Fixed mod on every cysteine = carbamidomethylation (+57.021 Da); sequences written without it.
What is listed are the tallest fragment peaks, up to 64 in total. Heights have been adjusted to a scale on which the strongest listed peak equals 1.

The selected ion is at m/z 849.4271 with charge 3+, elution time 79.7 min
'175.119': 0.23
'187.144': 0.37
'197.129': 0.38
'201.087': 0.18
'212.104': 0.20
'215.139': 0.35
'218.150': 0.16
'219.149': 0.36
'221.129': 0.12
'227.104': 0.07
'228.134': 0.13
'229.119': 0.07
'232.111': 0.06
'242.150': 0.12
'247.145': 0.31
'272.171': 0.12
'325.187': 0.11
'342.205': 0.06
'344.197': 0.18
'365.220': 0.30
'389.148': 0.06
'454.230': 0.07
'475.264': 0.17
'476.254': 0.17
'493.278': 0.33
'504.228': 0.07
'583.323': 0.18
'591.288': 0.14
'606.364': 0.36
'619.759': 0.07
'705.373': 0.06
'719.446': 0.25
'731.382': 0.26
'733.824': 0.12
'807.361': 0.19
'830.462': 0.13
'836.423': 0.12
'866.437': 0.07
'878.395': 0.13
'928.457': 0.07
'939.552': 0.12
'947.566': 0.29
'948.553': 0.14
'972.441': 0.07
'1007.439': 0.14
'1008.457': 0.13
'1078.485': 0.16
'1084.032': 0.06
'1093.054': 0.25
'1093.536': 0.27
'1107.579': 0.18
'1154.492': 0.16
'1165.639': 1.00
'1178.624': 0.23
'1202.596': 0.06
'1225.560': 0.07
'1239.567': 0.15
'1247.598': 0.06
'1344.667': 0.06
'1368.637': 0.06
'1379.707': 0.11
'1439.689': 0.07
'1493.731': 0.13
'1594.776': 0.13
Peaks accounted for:
y2 +AK 218.150
y3 +F 365.220
y4 +Q 493.278
y4++ 247.145
y5 +L 606.364
y6 +L 719.446
y8 +VE 947.566
y9 +C 1107.579
y10 +A 1178.624
y13 +DAE 1493.731
y14 +T 1594.776
y15++ +H 866.437
y19++ 1093.054
b2 +LT 215.139
b12 1368.637
b13 +A 1439.689
y4-NH3 476.254
y7-H2O 830.462
y19-H2O++ 1084.032
b2-H2O 197.129
b3-H2O 344.197
a2 187.144
int(AE) 201.087
int(PN) 212.104
int(NL) 228.134
int(VE) 229.119
int(LQ) 242.150
int(PNL) 325.187
int(VEL) 342.205
int(CVE) 389.148
int(PNLE) 454.230
int(PNLEH) 591.288
First choice: LTFPNLEHTDAEACVELLQFAK
Confidence: 99%
Molecular formula: C114H176N28O36S
Theoretical neutral mass: 2545.2523 Da
Precursor error: +2.8 ppm
Cleavages seen: 13 of 21
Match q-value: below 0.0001
Organism: Dreissena polymorpha
Measured neutral mass: 2545.259 Da
Order taken from the database: L1-T2, P4-E7, D10-E12, V15-E16, A21-K22

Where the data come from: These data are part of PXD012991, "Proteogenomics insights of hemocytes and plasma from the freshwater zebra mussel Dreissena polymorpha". Species of origin: Dreissena polymorpha. Peptides were produced with trypsin as the protease. The data come from Q Exactive.